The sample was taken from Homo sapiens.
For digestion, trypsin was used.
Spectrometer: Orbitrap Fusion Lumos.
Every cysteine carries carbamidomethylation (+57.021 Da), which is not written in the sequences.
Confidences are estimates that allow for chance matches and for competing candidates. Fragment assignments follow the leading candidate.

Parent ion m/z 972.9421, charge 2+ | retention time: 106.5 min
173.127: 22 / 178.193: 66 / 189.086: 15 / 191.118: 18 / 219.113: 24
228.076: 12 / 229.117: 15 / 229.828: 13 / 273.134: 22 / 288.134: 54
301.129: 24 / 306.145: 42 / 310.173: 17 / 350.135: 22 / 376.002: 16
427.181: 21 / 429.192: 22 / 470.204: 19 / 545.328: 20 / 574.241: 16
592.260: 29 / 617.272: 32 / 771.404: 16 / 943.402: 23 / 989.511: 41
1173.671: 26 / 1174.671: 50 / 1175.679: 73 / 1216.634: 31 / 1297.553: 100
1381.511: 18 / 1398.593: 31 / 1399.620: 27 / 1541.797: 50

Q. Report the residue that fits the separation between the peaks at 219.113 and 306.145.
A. Spacing 87.032 -> serine (S), residue mass 87.032.

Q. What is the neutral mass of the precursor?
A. 1943.870 Da. Working: subtract the proton mass 1.00728 from the m/z, then multiply by 2.

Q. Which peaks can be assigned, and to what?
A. {"310.173": "y2 +YK", "470.204": "y3 +C", "617.272": "y4 +F", "943.402": "y6 +YY", "1297.553": "y9 +PEQ", "1398.593": "y10 +T", "219.113": "b2 +AF", "306.145": "b3 +S", "288.134": "b3-H2O", "191.118": "a2"}

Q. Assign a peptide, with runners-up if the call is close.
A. AFSIQTPEQYYFCYK
Confidence: 99%

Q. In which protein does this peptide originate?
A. Tyrosine-protein phosphatase non-receptor type 9 (PTPN9, P43378), residues 555 to 569.

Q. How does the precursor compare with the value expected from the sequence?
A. Calc. m/z 972.9455, error -3.5 ppm.